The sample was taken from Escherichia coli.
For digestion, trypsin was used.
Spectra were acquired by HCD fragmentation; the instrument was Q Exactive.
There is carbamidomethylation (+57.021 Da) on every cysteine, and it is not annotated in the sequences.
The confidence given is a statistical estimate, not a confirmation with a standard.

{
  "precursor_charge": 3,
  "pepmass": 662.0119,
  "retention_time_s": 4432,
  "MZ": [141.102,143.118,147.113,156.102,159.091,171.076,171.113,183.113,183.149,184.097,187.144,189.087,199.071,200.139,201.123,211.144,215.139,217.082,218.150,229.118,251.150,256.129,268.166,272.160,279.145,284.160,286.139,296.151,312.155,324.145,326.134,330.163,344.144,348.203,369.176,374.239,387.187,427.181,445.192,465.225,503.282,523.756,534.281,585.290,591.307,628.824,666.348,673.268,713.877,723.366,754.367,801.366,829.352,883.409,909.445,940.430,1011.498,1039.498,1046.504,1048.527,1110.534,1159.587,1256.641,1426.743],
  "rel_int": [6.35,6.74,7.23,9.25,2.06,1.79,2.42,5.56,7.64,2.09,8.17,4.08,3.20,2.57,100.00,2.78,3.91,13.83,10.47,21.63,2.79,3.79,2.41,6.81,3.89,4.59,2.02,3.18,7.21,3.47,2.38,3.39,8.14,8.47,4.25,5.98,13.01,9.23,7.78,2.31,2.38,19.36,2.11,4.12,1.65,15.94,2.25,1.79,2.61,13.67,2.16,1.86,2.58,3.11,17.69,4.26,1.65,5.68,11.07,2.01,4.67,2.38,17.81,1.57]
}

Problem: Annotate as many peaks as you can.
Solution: 143.12 is int(IG-CO), 147.11 is y1, 159.09 is imm W, 171.11 is int(IG), 183.15 is int(IP-CO), 187.14 is int(TI-CO), 189.09 is int(DT-CO), 199.07 is int(DT-H2O), 200.14 is y2-H2O, 201.12 is a2, 211.14 is int(IP), 215.14 is int(TI), 217.08 is int(DT), 218.15 is y2, 229.12 is b2, 251.15 is int(IH), 268.17 is int(GIP), 272.16 is int(TIG), 286.14 is int(EGV), 296.15 is int(HW-CO), 312.16 is int(IDT-H2O), 324.15 is int(HW), 326.13 is b3-H2O, 330.16 is int(IDT), 344.14 is b3, 348.20 is int(PIH), 374.24 is y4, 387.19 is int(DTIG), 427.18 is b4-H2O, 445.19 is b4, 503.28 is y5, 523.76 is y9++, 534.28 is int(PIHW), 591.31 is int(PIHWG), 628.82 is y11++, 666.35 is y6, 713.88 is y13++, 723.37 is y7, 754.37 is int(PIHWGY), 909.45 is y8, 1046.50 is y9, 1159.59 is y10, 1256.64 is y11, 1426.74 is y13

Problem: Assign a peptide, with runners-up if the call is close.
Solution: DIDTIGIPIHWGYEGVAK (99%)

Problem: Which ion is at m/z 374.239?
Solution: The ion observed at m/z 374.239 is y4. It represents the last 4 residues (GVAK), charge 1+.

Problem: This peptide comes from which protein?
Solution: Formate dehydrogenase-O major subunit (fdoG, P32176), residues 967 to 984.